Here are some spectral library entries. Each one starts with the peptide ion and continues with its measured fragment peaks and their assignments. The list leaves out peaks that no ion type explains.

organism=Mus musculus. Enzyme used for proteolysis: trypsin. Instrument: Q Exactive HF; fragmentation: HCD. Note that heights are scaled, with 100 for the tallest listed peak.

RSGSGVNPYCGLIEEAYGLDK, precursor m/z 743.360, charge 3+
129.102 12 y1-H2O+
130.086 8 y1-NH3+
136.076 18 Y immonium
147.113 15 y1+
215.139 10 internal IE-CO
233.129 17 internal PY-CO
243.134 11 internal IE
261.123 5 internal PY
262.140 16 y2+
329.665 9 b7++
364.133 9 internal PYC
375.224 8 y3+
378.194 14 b8++
421.154 8 internal PYCG
432.245 24 y4+
445.215 12 b5+
459.725 6 b9++
511.228 8 b10++
516.286 6 a6+
531.226 5 b11-NH3++
539.739 16 b11++
544.284 17 b6+
595.308 19 y5+
630.328 5 a7+
658.326 100 b7+
666.347 16 y6+
777.372 6 y7-H2O+
795.384 19 y7+
906.424 8 y8-H2O+
918.440 5 b9+
924.429 42 y8+
1021.453 7 b10+
1037.511 31 y9+
1078.472 43 b11+
1163.557 6 a12+
1191.555 21 b12+
1207.627 13 y11+
1310.632 19 y12+
Estimated confidence: very strong, 99%

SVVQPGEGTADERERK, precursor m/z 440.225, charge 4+
101.071 10 Q immonium
102.055 25 E immonium
112.087 9 R-NH3 immonium
129.102 37 y1-H2O+
130.087 17 y1-NH3+
147.113 24 y1+
159.113 100 a2+
187.107 44 b2+
284.124 18 internal PGE
286.178 18 b3+
359.202 39 y5++
414.235 17 b4+
448.886 20 y12+++
522.752 34 y9-NH3++
531.270 81 y9++
568.304 9 b6+
586.786 15 y10-H2O++
595.791 42 y10++
615.297 10 y11-H2O++
615.801 11 y11-H2O++ 13C
624.303 17 y11++
672.827 62 y12++
Estimated confidence: very strong, 99%

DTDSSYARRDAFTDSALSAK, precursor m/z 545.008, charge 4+
120.081 12 F immonium
129.102 70 y1-H2O+
130.086 51 y1-NH3+
136.076 14 Y immonium
147.113 79 y1+
189.087 65 a2+
199.071 16 b2-H2O+
201.124 10 y2-NH3+
217.082 32 b2+
218.150 41 y2+
305.182 32 y3+
418.266 22 y4+
576.336 18 y6+
615.975 51 y17+++
654.317 100 y18+++
687.999 17 y19+++
688.335 34 y19+++ 13C
693.303 23 b12++
801.348 13 b14++
Estimated confidence: very strong, 99%